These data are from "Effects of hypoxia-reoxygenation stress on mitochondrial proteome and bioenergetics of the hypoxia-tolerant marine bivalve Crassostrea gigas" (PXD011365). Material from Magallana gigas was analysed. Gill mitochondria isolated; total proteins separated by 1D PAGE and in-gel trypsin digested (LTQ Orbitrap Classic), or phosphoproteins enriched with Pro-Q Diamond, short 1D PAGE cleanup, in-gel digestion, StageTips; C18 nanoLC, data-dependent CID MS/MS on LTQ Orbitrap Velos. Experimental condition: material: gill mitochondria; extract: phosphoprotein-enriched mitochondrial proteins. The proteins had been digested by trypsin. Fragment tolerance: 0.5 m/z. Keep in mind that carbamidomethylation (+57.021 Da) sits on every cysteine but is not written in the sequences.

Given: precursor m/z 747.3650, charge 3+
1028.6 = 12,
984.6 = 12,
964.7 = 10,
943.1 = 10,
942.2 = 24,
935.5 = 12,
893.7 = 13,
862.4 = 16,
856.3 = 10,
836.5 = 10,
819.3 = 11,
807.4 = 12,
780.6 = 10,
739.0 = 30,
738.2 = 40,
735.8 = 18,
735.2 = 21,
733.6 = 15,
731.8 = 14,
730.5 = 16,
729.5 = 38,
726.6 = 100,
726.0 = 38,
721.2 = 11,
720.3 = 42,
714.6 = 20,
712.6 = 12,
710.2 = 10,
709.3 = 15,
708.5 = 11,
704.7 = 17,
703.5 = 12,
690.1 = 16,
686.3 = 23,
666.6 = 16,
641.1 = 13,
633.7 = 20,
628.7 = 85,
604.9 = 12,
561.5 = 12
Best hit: IAGASEKDIVHSGLEYTM(ox)M(ox)R (probable)
Modifications: oxidation on M18 and oxidation on M19 | Formula: C94H154N26O33S2 | Mass error: +5.3 ppm | Share of listed intensity explained: 27%
Ions assigned: 561.5 b11^2+; 604.9 b12^2+; 628.7 y10^2+; 690.1 b14^2+; 726.0 y12-H2O^2+; 856.3 y14^2+; 862.4 y6; 964.7 y16^2+; 984.6 b10; 1028.6 y18^2+